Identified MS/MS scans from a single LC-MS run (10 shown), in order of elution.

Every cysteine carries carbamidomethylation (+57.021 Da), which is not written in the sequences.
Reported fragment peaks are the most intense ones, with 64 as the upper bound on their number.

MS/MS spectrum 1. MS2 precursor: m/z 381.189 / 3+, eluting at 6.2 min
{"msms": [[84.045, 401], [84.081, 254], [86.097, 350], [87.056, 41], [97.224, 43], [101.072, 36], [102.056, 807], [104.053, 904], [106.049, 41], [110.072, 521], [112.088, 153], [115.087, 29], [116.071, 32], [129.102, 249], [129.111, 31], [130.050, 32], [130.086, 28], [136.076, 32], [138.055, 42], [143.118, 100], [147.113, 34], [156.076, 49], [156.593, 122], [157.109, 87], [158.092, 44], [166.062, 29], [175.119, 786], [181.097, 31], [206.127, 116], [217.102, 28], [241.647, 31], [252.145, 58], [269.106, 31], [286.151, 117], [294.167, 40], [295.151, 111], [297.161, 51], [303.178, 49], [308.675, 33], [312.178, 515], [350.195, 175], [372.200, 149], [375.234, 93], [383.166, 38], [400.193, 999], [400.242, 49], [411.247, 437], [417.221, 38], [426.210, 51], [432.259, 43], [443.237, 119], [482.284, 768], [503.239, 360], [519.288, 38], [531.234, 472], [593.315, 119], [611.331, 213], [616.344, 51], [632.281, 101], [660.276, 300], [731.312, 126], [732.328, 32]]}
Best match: RENMEAVHR
Reliability: 99%
Lower-ranked matches: none in contention
Peaks accounted for: 84.045 imm E-H2O | 87.056 imm N | 102.056 imm E | 104.053 imm M | 110.072 imm H | 112.088 imm R-NH3 | 129.111 a_1 | 156.593 y_2^2 | 157.109 y_1-H2O | 158.092 y_1-NH3 | 175.119 y_1 | 206.127 y_3^2 | 241.647 y_4^2 | 286.151 b_2 | 294.167 y_2-H2O | 295.151 y_2-NH3 | 297.161 y_5-H2O^2 | 312.178 y_2 | 372.200 a_3 | 383.166 b_3-NH3 | 400.193 b_3 | 411.247 y_3 | 482.284 y_4 | 503.239 a_4 | 531.234 b_4 | 593.315 y_5-H2O | 611.331 y_5 | 632.281 a_5 | 660.276 b_5 | 731.312 b_6

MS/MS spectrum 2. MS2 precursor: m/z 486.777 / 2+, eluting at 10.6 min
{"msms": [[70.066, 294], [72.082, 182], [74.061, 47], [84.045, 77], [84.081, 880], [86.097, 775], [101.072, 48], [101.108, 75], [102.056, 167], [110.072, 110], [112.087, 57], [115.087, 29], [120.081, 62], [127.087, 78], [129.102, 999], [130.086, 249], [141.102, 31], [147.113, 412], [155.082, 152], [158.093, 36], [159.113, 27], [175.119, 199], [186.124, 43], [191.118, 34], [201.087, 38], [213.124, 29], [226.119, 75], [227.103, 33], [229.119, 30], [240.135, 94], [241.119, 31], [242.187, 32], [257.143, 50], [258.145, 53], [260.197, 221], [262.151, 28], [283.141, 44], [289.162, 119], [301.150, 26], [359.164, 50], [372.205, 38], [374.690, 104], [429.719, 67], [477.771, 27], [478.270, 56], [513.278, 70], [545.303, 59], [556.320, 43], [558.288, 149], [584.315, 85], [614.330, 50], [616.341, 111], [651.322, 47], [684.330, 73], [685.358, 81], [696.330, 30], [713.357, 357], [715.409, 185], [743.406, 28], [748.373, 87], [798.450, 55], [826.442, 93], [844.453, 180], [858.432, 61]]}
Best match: KEVAQLER
Reliability: 99%
Lower-ranked matches: none in contention
Peaks accounted for: 72.082 imm V | 84.045 imm E-H2O | 84.081 imm K-NH3 | 86.097 imm L/I | 101.072 imm Q | 101.108 a_1 | 102.056 imm E | 112.087 imm R-NH3 | 158.093 y_1-NH3 | 175.119 y_1 | 240.135 b_2-H2O | 241.119 b_2-NH3 | 258.145 b_2 | 477.771 p-H2O^2 | 545.303 y_4 | 616.341 y_5 | 715.409 y_6 | 826.442 y_7-H2O | 844.453 y_7

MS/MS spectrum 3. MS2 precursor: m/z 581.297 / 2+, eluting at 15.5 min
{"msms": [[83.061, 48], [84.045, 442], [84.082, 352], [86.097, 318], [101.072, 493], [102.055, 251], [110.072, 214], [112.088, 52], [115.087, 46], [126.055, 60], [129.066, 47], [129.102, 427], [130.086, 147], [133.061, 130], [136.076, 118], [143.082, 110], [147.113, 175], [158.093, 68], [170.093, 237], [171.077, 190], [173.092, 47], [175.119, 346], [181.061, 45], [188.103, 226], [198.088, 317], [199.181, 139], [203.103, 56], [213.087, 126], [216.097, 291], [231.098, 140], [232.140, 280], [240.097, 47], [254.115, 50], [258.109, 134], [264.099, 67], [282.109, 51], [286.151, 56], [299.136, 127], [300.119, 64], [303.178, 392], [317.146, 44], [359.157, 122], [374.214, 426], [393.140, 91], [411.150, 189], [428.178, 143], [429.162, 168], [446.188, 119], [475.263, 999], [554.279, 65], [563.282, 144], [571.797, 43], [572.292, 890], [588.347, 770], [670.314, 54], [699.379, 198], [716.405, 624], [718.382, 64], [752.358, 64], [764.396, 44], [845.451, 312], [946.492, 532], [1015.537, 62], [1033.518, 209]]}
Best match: QSTEQLTAAGR
Reliability: 99%
Lower-ranked matches: none in contention
Peaks accounted for: 84.045 imm E-H2O | 86.097 imm L/I | 101.072 a_1 | 102.055 imm E | 112.088 imm R-NH3 | 115.087 int. AA-CO | 129.066 int. AG | 143.082 int. AA | 158.093 y_1-NH3 | 173.092 int. TA | 175.119 y_1 | 188.103 a_2 | 198.088 b_2-H2O | 203.103 int. TE-CO | 213.087 int. TE-H2O | 216.097 b_2 | 231.098 int. TE | 232.140 y_2 | 240.097 int. EQ-H2O | 258.109 int. EQ | 286.151 y_3-NH3 | 299.136 b_3-H2O | 300.119 b_3-NH3 | 303.178 y_3 | 317.146 b_3 | 359.157 int. TEQ | 374.214 y_4 | 428.178 b_4-H2O | 429.162 b_4-NH3 | 446.188 b_4 | 475.263 y_5 | 572.292 p-H2O^2 | 588.347 y_6 | 699.379 y_7-NH3 | 716.405 y_7 | 845.451 y_8 | 946.492 y_9 | 1033.518 y_10

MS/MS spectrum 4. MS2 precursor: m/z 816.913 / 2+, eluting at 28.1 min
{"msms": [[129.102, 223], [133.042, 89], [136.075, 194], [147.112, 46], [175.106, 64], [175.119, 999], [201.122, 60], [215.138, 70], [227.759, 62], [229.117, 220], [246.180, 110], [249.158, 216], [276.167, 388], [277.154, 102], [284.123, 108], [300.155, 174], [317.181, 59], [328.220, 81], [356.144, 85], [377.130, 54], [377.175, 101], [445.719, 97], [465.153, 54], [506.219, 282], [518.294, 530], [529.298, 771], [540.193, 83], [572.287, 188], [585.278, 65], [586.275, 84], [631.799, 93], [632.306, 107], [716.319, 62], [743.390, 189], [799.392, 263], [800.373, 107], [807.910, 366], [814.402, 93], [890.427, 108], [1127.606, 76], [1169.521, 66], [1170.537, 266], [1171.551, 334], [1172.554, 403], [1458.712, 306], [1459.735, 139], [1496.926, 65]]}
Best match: KLEGISDIRDESDR
Reliability: 90%
Lower-ranked matches: none in contention
Peaks accounted for: 175.119 y_1 | 300.155 int. LEG | 377.175 y_3 | 445.719 y_7^2 | 506.219 y_4 | 631.799 y_11^2 | 632.306 y_11^2+i | 743.390 b_7 | 807.910 p-H2O^2 | 890.427 y_7 | 1127.606 b_10 | 1458.712 b_13

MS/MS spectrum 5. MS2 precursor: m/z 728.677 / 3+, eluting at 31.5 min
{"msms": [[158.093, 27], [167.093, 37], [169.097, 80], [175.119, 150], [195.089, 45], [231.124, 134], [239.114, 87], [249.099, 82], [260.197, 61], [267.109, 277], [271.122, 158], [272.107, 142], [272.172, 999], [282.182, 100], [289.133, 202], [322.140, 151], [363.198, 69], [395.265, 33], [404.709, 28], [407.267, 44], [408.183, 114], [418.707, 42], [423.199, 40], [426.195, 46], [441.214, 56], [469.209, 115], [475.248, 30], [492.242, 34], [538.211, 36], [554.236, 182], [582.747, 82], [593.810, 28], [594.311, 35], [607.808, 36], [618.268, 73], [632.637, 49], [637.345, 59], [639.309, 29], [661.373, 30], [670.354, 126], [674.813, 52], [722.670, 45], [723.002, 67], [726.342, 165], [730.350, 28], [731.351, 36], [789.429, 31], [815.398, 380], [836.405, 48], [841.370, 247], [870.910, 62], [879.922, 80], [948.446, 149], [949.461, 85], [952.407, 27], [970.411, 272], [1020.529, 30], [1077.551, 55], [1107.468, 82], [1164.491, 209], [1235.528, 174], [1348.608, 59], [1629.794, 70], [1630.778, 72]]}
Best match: CKHEPALLAGHEDSFETSR
Reliability: 99%
Lower-ranked matches: none in contention
Peaks accounted for: 158.093 y_1-NH3 | 167.093 int. GH-CO | 169.097 int. PA | 175.119 y_1 | 195.089 int. GH | 239.114 int. HE-CO | 249.099 int. HE-H2O | 267.109 int. HE | 271.122 b_2-H2O | 272.107 b_2-NH3 | 282.182 int. PAL | 289.133 b_2 | 363.198 y_3 | 395.265 int. PALL | 408.183 b_3-H2O | 418.707 b_7^2 | 426.195 b_3 | 475.248 b_8^2 | 492.242 y_4 | 538.211 b_4-NH3 | 554.236 y_9^2 | 582.747 y_10^2 | 607.808 b_11^2 | 618.268 y_11^2 | 632.637 y_17^3 | 639.309 y_5 | 674.813 y_12^2 | 722.670 p-H2O^3 | 723.002 p-NH3^3 | 726.342 y_6 | 731.351 y_13^2 | 815.398 y_15^2 | 836.405 b_7 | 841.370 y_7 | 870.910 y_16-H2O^2 | 879.922 y_16^2 | 948.446 y_17^2 | 952.407 y_8-H2O | 970.411 y_8 | 1020.529 b_9 | 1077.551 b_10 | 1107.468 y_9 | 1164.491 y_10 | 1235.528 y_11 | 1348.608 y_12 | 1629.794 y_15

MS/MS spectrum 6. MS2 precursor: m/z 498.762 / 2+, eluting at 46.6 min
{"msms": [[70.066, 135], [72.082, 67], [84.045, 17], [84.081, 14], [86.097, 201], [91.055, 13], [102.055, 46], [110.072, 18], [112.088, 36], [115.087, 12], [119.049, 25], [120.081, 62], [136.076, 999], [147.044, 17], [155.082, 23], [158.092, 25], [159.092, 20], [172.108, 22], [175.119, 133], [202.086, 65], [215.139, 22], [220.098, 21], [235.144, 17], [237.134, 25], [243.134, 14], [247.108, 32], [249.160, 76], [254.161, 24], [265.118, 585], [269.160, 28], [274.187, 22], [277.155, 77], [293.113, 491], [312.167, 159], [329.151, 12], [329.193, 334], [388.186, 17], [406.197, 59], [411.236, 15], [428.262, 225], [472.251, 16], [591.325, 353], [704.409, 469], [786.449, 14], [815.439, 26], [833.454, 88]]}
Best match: YELYVPGR
Reliability: 99%
Lower-ranked matches: none in contention
Peaks accounted for: 70.066 imm P | 72.082 imm V | 84.045 imm E-H2O | 86.097 imm L/I | 102.055 imm E | 112.088 imm R-NH3 | 136.076 imm Y | 155.082 int. PG | 158.092 y_1-NH3 | 175.119 y_1 | 215.139 int. EL-CO | 243.134 int. EL | 249.160 int. LY-CO | 265.118 a_2 | 277.155 int. LY | 293.113 b_2 | 312.167 y_3-NH3 | 329.193 y_3 | 388.186 b_3-H2O | 406.197 b_3 | 411.236 y_4-NH3 | 428.262 y_4 | 591.325 y_5 | 704.409 y_6 | 815.439 y_7-H2O | 833.454 y_7

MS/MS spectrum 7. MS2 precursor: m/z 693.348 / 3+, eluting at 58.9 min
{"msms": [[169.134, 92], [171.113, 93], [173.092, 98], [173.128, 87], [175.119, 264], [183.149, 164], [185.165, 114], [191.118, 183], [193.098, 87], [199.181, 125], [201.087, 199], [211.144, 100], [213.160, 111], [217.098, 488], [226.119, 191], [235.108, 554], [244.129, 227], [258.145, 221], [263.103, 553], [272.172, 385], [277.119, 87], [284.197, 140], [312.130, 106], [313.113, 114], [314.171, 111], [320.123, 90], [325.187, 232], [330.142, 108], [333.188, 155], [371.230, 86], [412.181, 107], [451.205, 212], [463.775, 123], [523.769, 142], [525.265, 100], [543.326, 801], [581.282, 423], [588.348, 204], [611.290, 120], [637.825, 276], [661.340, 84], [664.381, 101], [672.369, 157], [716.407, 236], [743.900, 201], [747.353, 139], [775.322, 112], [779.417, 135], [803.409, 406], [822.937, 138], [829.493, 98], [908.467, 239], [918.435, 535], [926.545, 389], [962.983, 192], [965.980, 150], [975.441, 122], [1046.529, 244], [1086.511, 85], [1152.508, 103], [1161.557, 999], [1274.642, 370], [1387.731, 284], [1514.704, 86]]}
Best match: GANHAPQAFEEPLQSVAGVR
Reliability: 90%
Lower-ranked matches: none in contention
Peaks accounted for: 175.119 y_1 | 451.205 b_5 | 463.775 y_9^2 | 588.348 y_6 | 716.407 y_7 | 747.353 b_8 | 829.493 y_8 | 926.545 y_9 | 1152.508 b_11
Likely co-fragmented peptide: FDGNSAVLINKDMEPIGTR (3+), giving 263.103 b_2 | 320.123 b_3 | 333.188 y_3 | 543.326 y_5 | 672.369 y_6 | 803.409 y_7 | 918.435 y_8 | 1046.529 y_9 | 1274.642 b_12

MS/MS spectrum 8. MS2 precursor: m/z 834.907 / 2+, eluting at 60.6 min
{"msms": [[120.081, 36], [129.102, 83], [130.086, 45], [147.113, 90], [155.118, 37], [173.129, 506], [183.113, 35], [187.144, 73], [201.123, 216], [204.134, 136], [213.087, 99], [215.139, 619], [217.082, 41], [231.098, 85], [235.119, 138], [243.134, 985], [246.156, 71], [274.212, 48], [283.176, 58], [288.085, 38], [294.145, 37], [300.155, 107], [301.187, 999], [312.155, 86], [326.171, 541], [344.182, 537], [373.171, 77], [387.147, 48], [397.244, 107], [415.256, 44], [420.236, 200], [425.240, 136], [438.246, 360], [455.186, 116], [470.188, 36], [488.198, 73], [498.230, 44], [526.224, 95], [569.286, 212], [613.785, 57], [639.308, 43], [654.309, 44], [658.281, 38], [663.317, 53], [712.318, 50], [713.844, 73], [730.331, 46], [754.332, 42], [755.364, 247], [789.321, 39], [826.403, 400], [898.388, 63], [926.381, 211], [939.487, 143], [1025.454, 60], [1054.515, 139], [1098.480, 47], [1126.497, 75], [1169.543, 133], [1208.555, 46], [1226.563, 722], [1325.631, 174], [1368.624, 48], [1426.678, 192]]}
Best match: IETVGDDIAWMHPGK
Reliability: 99%
Lower-ranked matches: none in contention
Peaks accounted for: 129.102 y_1-H2O | 130.086 y_1-NH3 | 147.113 y_1 | 173.129 int. TV-CO | 183.113 int. TV-H2O | 201.123 int. TV | 204.134 y_2 | 213.087 int. ET-H2O | 215.139 a_2 | 231.098 int. ET | 235.119 int. HP | 243.134 b_2 | 283.176 y_3-H2O | 288.085 int. GDD | 300.155 int. DIA | 301.187 y_3 | 326.171 b_3-H2O | 344.182 b_3 | 373.171 int. TVGD | 420.236 y_4-H2O | 425.240 b_4-H2O | 438.246 y_4 | 455.186 int. WMH | 526.224 int. AWMH | 569.286 y_5 | 613.785 y_11^2 | 654.309 y_12-H2O^2 | 663.317 y_12^2 | 712.318 b_7-H2O | 713.844 y_13^2 | 730.331 b_7 | 755.364 y_6 | 826.403 y_7 | 939.487 y_8 | 1054.515 y_9 | 1169.543 y_10 | 1208.555 y_11-H2O | 1226.563 y_11 | 1325.631 y_12 | 1368.624 b_12 | 1426.678 y_13

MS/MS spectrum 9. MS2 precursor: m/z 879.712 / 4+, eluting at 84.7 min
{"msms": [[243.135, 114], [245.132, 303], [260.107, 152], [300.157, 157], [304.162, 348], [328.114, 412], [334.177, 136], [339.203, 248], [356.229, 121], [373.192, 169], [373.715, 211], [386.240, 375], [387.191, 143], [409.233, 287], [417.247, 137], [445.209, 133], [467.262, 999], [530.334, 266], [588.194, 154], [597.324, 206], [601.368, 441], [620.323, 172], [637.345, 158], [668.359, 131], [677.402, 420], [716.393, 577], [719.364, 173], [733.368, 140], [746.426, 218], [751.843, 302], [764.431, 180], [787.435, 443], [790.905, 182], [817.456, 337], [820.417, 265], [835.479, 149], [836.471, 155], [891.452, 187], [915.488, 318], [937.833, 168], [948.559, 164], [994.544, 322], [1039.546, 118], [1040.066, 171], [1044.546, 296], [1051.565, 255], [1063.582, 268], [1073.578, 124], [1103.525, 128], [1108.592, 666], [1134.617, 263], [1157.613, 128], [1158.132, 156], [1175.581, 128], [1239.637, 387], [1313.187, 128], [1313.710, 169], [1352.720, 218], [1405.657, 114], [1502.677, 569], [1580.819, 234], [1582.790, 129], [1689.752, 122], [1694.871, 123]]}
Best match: LMQSFVANPDVHVAALKNPMLMGGPFINHPAAK
Reliability: 90%
Lower-ranked matches: none in contention
Peaks accounted for: 245.132 b_2 | 334.177 int. SFV | 356.229 int. LKN | 373.192 b_3 | 386.240 y_4 | 620.323 y_12^2 | 637.345 y_6 | 668.359 y_13-NH3^2 | 790.905 b_15^2 | 891.452 b_8 | 994.544 y_9 | 1039.546 y_20^2 | 1051.565 y_10 | 1103.525 b_10 | 1108.592 y_11 | 1157.613 y_22^2 | 1239.637 y_12 | 1313.187 y_25^2 | 1352.720 y_13 | 1580.819 b_15 | 1694.871 y_16

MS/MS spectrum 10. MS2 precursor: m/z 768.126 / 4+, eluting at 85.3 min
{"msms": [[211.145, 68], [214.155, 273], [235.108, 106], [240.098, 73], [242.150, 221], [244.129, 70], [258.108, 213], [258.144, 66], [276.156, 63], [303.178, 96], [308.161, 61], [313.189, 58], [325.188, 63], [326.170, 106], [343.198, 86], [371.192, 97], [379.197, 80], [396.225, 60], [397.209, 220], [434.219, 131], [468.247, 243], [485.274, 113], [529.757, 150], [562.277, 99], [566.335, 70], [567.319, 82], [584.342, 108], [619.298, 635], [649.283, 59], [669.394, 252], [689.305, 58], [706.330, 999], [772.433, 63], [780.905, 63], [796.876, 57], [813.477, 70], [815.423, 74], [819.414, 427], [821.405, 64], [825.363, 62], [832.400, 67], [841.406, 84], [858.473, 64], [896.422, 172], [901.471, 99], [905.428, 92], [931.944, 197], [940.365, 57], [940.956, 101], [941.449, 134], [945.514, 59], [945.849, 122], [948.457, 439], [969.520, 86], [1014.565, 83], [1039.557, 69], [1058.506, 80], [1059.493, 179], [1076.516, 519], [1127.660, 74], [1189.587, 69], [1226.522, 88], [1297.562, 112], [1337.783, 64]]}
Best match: QITAAVSAQDAGTHQMAQAIQELSGQMQR
Reliability: 99%
Lower-ranked matches: none in contention
Peaks accounted for: 214.155 a_2 | 240.098 int. QE-H2O | 242.150 b_2 | 244.129 int. TAA | 258.108 int. QE | 258.144 int. AVS | 303.178 y_2 | 313.189 int. QAI | 325.188 b_3-H2O | 326.170 b_3-NH3 | 343.198 b_3 | 371.192 int. IQE | 396.225 b_4-H2O | 397.209 b_4-NH3 | 434.219 y_3 | 468.247 b_5-NH3 | 485.274 b_5 | 529.757 y_9-H2O^2 | 562.277 y_4 | 566.335 b_6-H2O | 567.319 b_6-NH3 | 584.342 b_6 | 619.298 y_5 | 689.305 y_6-NH3 | 706.330 y_6 | 796.876 b_16-H2O^2 | 819.414 y_7 | 832.400 b_17-H2O^2 | 841.406 b_17^2 | 896.422 b_18-H2O^2 | 905.428 b_18^2 | 931.944 b_19-H2O^2 | 940.956 b_19^2 | 948.457 y_8 | 1058.506 y_9-H2O | 1059.493 y_9-NH3 | 1076.516 y_9
Likely co-fragmented peptide: VVPLLLEQVSSPVR (2+), giving 772.433 y_7 | 901.471 y_8 | 1014.565 y_9 | 1337.783 y_12

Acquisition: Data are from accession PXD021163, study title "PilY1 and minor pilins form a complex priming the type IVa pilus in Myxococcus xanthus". Sample species: Myxococcus xanthus DK 1622. The sample: strain: DK1622 derivative. Protein cleavage by trypsin. Data acquired on Q Exactive.